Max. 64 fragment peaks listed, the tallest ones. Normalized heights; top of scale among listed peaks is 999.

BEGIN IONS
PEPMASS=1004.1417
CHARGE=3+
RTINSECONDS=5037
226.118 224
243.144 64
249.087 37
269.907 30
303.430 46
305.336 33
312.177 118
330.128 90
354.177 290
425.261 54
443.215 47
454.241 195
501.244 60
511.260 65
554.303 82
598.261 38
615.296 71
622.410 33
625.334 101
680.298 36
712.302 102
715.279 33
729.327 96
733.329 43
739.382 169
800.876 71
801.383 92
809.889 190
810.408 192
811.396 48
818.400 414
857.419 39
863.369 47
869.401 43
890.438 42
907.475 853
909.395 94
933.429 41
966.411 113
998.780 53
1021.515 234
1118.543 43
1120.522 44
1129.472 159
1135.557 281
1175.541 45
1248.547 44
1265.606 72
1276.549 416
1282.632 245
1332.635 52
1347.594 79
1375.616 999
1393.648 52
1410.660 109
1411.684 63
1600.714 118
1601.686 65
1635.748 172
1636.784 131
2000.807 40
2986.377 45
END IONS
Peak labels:
ion	m/z
y2 +HR	312.177
y3 +I	425.261
y4 +E	554.303
y5 +A	625.334
y6 +N	739.382
y7 +A	810.408
y8 +P	907.475
y8²⁺	454.241
y9 +N	1021.515
y9²⁺	511.260
y10 +N	1135.557
y11 +F	1282.632
y12 +Q	1410.660
y14²⁺ +PQ	818.400
b3 +AEE	330.128
b4 +L	443.215
b8	909.395
b9 +G	966.411
b10 +Y	1129.472
b11 +F	1276.549
b12 +V	1375.616
b14 +PQ	1600.714
b14²⁺	800.876
y8-NH3	890.438
y10-NH3	1118.543
y11-NH3	1265.606
y12-NH3	1393.648
y14-NH3²⁺	809.889
y20-H2O²⁺	1175.541
y23-NH3²⁺	1332.635
a11	1248.547
internal-PQ	226.118
internal-PQQ	354.177
internal-PQQF	501.244
internal-PQQFNN	729.327
b14²⁺ isotope	801.383
Candidate: AEELAEEHGYFVPQQFNNPANAEIHR
Probability correct: 99%
Mods: none
Formula: C133H192N38O43
Theoretical neutral mass: 3009.4005 Da
Intensity explained: 82%
Backbone bonds with an ion: 18 of 25
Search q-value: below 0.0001
From protein: Cysteine synthase (BATR1942_18975, A0ABN3ZKM5)
Position in protein: 130-155
Species: Bacillus atrophaeus
Measured neutral mass: 3009.403 Da

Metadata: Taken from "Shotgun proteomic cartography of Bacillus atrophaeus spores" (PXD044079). Organism(s): Bacillus atrophaeus ATCC 9372. Sample conditions: strain: ATCC 9372; material: spores; extract: SDS-PAGE single band, trypsin digest. The peptides result from digestion with trypsin. Instrument: Q Exactive HF.